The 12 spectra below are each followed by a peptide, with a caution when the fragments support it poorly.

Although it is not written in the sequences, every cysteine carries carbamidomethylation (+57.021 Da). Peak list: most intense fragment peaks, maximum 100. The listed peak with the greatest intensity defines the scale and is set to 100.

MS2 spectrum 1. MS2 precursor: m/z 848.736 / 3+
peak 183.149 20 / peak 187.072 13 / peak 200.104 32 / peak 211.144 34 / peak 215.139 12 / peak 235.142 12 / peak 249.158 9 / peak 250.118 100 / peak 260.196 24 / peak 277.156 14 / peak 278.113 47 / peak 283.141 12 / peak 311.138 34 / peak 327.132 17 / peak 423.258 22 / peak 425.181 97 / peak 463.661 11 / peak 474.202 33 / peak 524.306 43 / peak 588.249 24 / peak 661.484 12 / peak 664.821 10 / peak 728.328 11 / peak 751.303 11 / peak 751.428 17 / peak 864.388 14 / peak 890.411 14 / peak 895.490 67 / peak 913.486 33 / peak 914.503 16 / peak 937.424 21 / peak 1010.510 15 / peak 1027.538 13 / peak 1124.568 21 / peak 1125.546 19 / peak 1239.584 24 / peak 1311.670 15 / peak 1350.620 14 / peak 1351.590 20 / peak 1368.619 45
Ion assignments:
- y2 +LK, 260.196
- y3 +Y, 423.258
- y4 +T, 524.306
- y6 +NI, 751.428
- y8 +GS, 895.490
- y9 +D, 1010.510
- y10 +N, 1124.568
- y11 +D, 1239.584
- y12 +E, 1368.619
- b2 +NY, 278.113
- b3 +F, 425.181
- b4 +Y, 588.249
- b5 +Y, 751.303
- b6 +L, 864.388
- y12-H2O, 1350.620
- y12-NH3, 1351.590
- y19-NH3++, 1125.546
- a2, 250.118
- internal-AQ, 200.104
- internal-IT, 215.139
- internal-YL-CO, 249.158
- internal-YL, 277.156
- internal-YF-CO, 283.141
- internal-YF, 311.138
- internal-YY, 327.132
- internal-YFY, 474.202
Peptide: NYFYYLAQIEDNDGSNITYLK (confident, 99%)

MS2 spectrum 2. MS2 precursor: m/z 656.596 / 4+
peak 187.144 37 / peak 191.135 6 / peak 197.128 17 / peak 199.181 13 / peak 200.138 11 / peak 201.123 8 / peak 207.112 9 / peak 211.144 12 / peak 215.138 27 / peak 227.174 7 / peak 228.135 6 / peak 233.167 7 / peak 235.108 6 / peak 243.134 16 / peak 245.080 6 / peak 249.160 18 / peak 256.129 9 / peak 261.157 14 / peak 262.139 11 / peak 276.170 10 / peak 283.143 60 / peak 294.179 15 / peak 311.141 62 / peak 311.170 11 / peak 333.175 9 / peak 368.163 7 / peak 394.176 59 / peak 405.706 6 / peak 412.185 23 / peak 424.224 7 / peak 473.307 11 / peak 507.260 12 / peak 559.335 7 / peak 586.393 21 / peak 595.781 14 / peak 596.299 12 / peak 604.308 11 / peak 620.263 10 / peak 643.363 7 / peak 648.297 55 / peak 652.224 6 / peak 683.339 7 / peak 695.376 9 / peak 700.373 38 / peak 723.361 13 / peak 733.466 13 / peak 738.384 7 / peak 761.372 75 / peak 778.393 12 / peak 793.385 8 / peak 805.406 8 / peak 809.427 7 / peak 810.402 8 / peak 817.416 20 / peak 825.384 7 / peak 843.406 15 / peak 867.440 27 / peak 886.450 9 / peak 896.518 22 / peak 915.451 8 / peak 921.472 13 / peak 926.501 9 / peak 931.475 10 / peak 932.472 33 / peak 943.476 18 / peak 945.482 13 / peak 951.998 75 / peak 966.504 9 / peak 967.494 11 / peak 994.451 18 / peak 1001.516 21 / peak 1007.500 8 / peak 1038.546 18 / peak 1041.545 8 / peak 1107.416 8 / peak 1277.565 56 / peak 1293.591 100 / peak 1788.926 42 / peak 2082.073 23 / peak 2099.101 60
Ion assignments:
- y2 +DK, 262.139
- y3 +A, 333.175
- y5 +IL, 559.335
- y17, 1788.926
- y18++ +N, 951.998
- y19++ +V, 1001.516
- y20 +P, 2099.101
- y20+++, 700.373
- b2 +FY, 311.141
- b3 +T, 412.185
- y17-NH3++, 886.450
- y18-NH3++, 943.476
- y20-NH3, 2082.073
- y20-NH3++, 1041.545
- b3-H2O, 394.176
- b4-H2O, 507.260
- b5-H2O, 604.308
- b7-H2O, 817.416
- b9-H2O, 931.475
- b18-H2O++, 966.504
- a2, 283.143
- internal-PVN, 311.170
Peptide: FYTIPVNGGNATEIKDTKDILADK (probable, 90%)

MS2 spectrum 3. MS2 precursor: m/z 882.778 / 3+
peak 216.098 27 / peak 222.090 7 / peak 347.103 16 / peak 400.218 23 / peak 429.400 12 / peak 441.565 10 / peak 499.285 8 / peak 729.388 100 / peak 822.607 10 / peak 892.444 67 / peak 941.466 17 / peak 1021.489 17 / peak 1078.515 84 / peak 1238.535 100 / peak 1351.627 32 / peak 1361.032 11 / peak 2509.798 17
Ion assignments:
- y6, 729.388
- y7 +Y, 892.444
- y8 +E, 1021.489
- y9 +G, 1078.515
- y10 +C, 1238.535
- y11 +L, 1351.627
- b2 +TN, 216.098
- b4 +IA, 400.218
- b5 +V, 499.285
- b9, 941.466
- internal-CGE, 347.103
Peptide: TNIAVQENALQILCGEYPNTIER (probable, 90%)

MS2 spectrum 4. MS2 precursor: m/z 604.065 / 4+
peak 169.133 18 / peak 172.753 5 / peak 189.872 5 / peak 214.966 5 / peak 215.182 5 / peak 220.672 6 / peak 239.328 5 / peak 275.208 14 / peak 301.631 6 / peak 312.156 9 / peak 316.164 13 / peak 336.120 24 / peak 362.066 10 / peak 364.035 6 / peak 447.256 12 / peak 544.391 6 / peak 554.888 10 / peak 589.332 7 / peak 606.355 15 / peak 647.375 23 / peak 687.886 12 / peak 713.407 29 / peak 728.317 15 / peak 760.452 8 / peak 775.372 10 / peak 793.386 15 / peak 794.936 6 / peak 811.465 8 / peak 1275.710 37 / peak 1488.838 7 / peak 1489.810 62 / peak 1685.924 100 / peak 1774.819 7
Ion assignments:
- y2 +KK, 275.208
- y11, 1275.710
- y12++ +V, 687.886
- y13 +D, 1489.810
- y14++ +V, 794.936
- y15 +P, 1685.924
- b7, 728.317
- internal-PVD, 312.156
Peptide: VAQGNEEPVDVVGM(ox)RLDDVVKK (probable, 90%)

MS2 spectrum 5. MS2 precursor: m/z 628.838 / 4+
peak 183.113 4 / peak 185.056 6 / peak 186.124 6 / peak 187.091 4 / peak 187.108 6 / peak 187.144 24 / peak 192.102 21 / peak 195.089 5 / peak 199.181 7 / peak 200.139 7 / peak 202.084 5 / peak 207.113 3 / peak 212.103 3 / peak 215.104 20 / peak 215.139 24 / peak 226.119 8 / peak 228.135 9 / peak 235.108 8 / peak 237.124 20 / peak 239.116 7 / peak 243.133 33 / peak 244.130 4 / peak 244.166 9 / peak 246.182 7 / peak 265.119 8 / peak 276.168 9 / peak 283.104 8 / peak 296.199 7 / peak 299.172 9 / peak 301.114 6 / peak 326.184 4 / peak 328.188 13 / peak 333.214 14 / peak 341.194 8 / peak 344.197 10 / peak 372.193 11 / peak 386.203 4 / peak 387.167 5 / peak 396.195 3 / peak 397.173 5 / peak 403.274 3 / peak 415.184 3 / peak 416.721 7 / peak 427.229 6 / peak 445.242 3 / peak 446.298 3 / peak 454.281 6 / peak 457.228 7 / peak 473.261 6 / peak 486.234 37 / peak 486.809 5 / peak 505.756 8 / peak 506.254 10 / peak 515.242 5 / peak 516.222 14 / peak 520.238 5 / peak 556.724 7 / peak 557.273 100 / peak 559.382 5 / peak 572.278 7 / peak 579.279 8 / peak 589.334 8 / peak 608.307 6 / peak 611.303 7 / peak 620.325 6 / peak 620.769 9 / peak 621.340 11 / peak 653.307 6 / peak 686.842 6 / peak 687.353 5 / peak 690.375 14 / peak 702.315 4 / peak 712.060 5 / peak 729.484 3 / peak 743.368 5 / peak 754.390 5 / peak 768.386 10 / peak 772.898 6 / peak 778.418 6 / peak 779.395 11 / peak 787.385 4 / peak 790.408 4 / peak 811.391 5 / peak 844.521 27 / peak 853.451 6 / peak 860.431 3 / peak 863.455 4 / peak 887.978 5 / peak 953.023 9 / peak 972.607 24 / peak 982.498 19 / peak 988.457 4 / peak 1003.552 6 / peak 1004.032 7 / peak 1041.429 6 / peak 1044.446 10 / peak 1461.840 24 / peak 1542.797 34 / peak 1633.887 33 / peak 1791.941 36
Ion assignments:
- y2 +VK, 246.182
- y3 +S, 333.214
- y4 +I, 446.298
- y5 +L, 559.382
- y7 +GL, 729.484
- y8 +D, 844.521
- y9 +K, 972.607
- y9++, 486.809
- y13, 1461.840
- y15 +GD, 1633.887
- y17 +GT, 1791.941
- y18++ +L, 953.023
- y19++ +T, 1003.552
- y20+++ +K, 712.060
- b2 +YT, 265.119
- b5 +NKT, 608.307
- b7 +LG, 778.418
- y4-NH3++, 215.139
- y17-NH3++, 887.978
- a2, 237.124
- internal-TNKT, 445.242
Peptide: YTNKTLGTGDFENVKDGLLISVK (confident, 99%)

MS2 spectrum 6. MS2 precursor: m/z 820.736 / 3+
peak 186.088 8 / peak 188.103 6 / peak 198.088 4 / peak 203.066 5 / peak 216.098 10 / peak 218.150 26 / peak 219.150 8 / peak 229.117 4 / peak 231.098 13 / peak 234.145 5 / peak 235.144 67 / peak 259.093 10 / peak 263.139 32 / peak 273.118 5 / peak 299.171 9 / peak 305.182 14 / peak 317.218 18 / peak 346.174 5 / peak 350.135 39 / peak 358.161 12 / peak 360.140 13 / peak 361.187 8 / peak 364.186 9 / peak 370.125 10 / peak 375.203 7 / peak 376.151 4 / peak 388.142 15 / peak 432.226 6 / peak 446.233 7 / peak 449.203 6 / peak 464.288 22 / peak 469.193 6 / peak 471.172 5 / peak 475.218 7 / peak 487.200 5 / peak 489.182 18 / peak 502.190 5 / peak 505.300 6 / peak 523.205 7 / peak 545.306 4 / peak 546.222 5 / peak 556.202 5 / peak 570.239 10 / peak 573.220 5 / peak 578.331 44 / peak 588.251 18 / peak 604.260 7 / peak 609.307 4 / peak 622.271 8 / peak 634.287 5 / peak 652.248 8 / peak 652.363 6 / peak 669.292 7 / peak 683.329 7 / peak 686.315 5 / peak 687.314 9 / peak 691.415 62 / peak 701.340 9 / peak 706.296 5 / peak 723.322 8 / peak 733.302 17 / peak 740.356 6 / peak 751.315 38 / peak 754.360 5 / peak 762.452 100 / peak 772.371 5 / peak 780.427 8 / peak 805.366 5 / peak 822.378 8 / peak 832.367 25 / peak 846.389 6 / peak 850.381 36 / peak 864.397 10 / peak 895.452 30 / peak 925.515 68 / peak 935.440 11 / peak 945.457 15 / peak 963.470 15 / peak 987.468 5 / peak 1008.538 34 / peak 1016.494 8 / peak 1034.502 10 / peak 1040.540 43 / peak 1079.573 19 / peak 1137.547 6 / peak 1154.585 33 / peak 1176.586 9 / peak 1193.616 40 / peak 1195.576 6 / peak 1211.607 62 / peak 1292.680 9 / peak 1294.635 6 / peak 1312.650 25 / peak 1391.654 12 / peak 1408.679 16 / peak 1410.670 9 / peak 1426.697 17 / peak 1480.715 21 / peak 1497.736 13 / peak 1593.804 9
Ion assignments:
- y2 +AK, 218.150
- y3 +V, 317.218
- y4 +F, 464.288
- y5 +N, 578.331
- y6 +L, 691.415
- y7 +A, 762.452
- y8 +Y, 925.515
- y9 +D, 1040.540
- y10 +N, 1154.585
- y11 +G, 1211.607
- y12 +T, 1312.650
- y13 +N, 1426.697
- y14 +A, 1497.736
- b2 +VY, 263.139
- b3 +T, 364.186
- b5 +EE, 622.271
- b6 +E, 751.315
- b7 +V, 850.381
- b8 +L, 963.470
- b9 +A, 1034.502
- y12-H2O, 1294.635
- y13-H2O, 1408.679
- y14-NH3, 1480.715
- y15-NH3, 1593.804
- b3-H2O, 346.174
- b4-H2O, 475.218
- b5-H2O, 604.260
- b6-H2O, 733.302
- b7-H2O, 832.367
- b8-H2O, 945.457
- b9-H2O, 1016.494
- a2, 235.144
- a6, 723.322
- internal-AN, 186.088
- internal-NT-CO, 188.103
- internal-NT-H2O, 198.088
- internal-NT, 216.098
- internal-EV, 229.117
- internal-TE, 231.098
- internal-EE, 259.093
- internal-NTG, 273.118
- internal-LAN, 299.171
- internal-DYA, 350.135
- internal-EEV, 358.161
- internal-TEE, 360.140
- internal-NFV, 361.187
- internal-LNF, 375.203
- internal-NFVA, 432.226
- internal-EEEV, 487.200
- internal-TEEE, 489.182
- internal-YTEE, 523.205
Peptide: VYTEEEVLANTGNDYALNFVAK (confident, 99%)

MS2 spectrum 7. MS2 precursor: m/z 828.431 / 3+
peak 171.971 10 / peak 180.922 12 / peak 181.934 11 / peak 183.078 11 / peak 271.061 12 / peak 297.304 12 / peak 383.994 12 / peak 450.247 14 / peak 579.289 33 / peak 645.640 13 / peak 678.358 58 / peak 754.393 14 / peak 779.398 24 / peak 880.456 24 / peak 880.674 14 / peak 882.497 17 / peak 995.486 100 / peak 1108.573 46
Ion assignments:
- y3 +FQR, 450.247
- y4 +E, 579.289
- y5 +V, 678.358
- y6 +T, 779.398
- y7 +T, 880.456
- y8 +D, 995.486
- y9 +L, 1108.573
- b8, 882.497
Peptide: KILDNQAVGTSTFLDTTVEFQR (probable, 90%)

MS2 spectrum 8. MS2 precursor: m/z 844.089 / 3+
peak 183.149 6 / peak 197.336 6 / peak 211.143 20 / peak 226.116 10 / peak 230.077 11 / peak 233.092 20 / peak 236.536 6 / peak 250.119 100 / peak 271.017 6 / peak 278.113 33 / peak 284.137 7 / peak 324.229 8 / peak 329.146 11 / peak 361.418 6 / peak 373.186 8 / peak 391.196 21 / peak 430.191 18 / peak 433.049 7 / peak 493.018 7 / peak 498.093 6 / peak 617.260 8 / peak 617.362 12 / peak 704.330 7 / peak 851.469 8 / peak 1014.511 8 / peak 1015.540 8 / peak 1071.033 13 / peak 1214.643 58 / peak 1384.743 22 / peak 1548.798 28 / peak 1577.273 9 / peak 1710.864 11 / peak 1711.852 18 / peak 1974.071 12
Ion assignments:
- y5, 617.362
- y7 +YA, 851.469
- y8 +Y, 1014.511
- y10 +SL, 1214.643
- y12 +GI, 1384.743
- y14 +YY, 1710.864
- b2 +NY, 278.113
- b3 +L, 391.196
- b3-H2O, 373.186
- a2, 250.119
- internal-DN, 230.077
- internal-DNV, 329.146
- internal-TDNV, 430.191
Peptide: NYLTDNVYYGISLYYANLDKK (probable, 90%)

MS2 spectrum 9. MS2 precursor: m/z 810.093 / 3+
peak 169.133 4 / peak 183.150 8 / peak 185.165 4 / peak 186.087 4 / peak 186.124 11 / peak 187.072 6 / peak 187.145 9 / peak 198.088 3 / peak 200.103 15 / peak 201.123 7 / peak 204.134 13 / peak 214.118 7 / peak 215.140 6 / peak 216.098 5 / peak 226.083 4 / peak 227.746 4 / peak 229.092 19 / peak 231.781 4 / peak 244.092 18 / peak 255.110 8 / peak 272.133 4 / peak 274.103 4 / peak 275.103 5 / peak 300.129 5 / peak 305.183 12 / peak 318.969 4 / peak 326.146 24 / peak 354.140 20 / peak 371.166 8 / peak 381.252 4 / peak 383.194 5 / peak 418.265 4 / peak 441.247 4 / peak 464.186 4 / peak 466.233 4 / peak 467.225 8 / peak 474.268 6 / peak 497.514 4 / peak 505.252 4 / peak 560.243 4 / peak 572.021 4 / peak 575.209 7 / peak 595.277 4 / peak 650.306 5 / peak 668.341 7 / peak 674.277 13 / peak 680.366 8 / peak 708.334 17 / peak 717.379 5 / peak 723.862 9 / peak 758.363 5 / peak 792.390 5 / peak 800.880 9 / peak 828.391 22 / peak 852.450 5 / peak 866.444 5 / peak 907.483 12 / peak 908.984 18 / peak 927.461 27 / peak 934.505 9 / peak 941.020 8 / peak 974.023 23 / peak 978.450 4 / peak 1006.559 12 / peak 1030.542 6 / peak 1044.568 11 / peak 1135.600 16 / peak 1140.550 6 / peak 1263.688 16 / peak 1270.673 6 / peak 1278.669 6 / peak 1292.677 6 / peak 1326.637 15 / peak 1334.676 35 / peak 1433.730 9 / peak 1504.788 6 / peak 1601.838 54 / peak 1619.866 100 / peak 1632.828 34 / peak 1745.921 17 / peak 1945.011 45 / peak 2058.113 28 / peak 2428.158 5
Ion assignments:
- y6, 708.334
- y8 +LI, 934.505
- y14, 1334.676
- y15 +V, 1433.730
- y15++, 717.379
- y16 +A, 1504.788
- y18 +GA, 1632.828
- y19 +I, 1745.921
- y20++ +A, 908.984
- y22 +GA, 1945.011
- y23 +L, 2058.113
- b3 +GGN, 229.092
- b4 +A, 300.129
- b5 +A, 371.166
- y10-H2O, 1044.568
- y14-CH4SO, 1270.673
- b5-NH3, 354.140
- b6-H2O, 466.233
- b6-NH3, 467.225
- b8-NH3, 595.277
- a4, 272.133
- internal-GGT-H2O, 198.088
- internal-GAA, 200.103
- internal-VGG, 214.118
- internal-GGT, 216.098
Peptide: GGNAALGAAIGAAVGGGTGALIGNKM(ox)DK (probable, 90%)

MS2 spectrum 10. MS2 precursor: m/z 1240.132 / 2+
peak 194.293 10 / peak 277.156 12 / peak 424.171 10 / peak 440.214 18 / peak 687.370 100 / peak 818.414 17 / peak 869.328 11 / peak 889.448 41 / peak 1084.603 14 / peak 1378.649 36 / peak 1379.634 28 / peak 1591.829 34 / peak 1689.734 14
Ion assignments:
- y6, 687.370
- y7 +M, 818.414
- y8 +A, 889.448
- y12, 1378.649
- b2 +YL, 277.156
- b10-NH3, 1084.603
- internal-PNLD, 440.214
Peptide: YLISANNILVSCLEAMPNLDTK (possible, 60%)

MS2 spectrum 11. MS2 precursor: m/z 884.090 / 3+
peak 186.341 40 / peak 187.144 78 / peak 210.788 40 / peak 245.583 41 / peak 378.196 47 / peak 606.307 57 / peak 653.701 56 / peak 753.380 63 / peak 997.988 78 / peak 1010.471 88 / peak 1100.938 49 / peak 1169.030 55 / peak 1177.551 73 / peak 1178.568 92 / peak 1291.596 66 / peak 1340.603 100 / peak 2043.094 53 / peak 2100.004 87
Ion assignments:
- y4, 378.196
- y6 +DL, 606.307
- y7 +F, 753.380
- y9 +QE, 1010.471
- y12 +DSQ, 1340.603
- a2, 187.144
Peptide: TITNFYADGTIIDSQQEFDLSGSK (possible, 60%)

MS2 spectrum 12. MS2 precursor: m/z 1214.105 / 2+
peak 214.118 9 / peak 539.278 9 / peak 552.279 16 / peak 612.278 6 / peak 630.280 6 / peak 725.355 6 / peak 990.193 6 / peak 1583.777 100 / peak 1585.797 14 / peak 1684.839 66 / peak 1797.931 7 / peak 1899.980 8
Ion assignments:
- y4, 552.279
- y13, 1583.777
- y14 +T, 1684.839
- y15 +I, 1797.931
- b3 +GGV, 214.118
- b6 +EWT, 630.280
- b6-H2O, 612.278
- b7-H2O, 725.355
Peptide: GGVEWTITPTTFWTNAINYQK (probable, 90%)

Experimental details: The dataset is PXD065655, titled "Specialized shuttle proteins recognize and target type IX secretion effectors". Sample organism: Flavobacterium johnsoniae. Proteolytic enzyme: trypsin. Source instrument: Q Exactive Plus. Charge deconvolution was applied to those fragments whose charge was readable.